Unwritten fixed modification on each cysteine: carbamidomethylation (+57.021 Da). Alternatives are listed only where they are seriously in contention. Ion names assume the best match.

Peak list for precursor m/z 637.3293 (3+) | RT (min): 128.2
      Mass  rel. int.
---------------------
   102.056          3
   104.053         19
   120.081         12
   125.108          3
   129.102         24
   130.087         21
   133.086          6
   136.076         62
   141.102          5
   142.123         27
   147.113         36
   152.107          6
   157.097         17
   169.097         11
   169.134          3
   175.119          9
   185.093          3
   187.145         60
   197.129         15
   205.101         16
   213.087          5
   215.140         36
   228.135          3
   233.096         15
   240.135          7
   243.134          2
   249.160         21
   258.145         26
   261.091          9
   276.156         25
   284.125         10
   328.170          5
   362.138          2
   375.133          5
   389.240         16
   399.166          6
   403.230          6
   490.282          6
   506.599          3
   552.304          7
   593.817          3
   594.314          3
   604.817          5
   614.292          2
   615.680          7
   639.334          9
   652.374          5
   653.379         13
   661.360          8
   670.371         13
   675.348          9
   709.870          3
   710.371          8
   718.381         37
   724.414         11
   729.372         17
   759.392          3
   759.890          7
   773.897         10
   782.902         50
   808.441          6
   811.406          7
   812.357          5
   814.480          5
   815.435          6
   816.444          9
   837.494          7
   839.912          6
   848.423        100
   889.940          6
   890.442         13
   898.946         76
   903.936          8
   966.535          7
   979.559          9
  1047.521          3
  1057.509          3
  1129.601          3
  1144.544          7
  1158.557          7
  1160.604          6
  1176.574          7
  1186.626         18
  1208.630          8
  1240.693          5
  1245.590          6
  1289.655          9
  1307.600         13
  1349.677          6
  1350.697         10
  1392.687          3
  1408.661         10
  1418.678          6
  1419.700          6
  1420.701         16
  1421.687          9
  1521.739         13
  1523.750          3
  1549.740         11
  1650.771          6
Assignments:
mz,ion
147.113,y1 +K
276.156,y2 +E
389.240,y3 +L
552.304,y4 +Y
639.334,y5 +S
710.371,y6 +A
979.559,y8 +RL
490.282,y8++
1208.630,y10 +ND
604.817,y10++
661.360,y11++ +L
718.381,y12++ +N
782.902,y13++ +Q[+0.9840]
848.423,y14++ +M
898.946,y15++ +T
215.140,b2 +IT
1521.739,b13
129.102,y1-H2O
130.087,y1-NH3
258.145,y2-H2O
403.230,y7-H2O++
709.870,y12-NH3++
773.897,y13-H2O++
839.912,y14-NH3++
889.940,y15-H2O++
197.129,b2-H2O
328.170,b3-H2O
187.145,a2
205.101,internal-TM-CO
228.135,internal-NL
233.096,internal-TM
243.134,internal-LE
261.091,internal-MQ[+0.9840]
362.138,internal-TMQ[+0.9840]
375.133,internal-MQ[+0.9840]N
102.056,imm(E)
104.053,imm(M)
136.076,imm(Y)
Top candidate: ITMQ[+0.9840]NLNDRLASYLEK
Certainty: 0.90
Lower-ranked matches: ITMQN[+0.9840]LNDRLASYLEK 0.05
These differ only in where the modification sits.
Chemical formula: C82H136N22O28S; Cleavages seen: 13 of 15; Source protein: Keratin, type I cytoskeletal 13 (KRT13, P13646); Taxon: Homo sapiens; Residues whose order the peaks leave open: N7-D8, R9-L10

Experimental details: The biological material was derived from Homo sapiens. Proteolytic enzyme: trypsin. The technique used to fragment the peptides was HCD.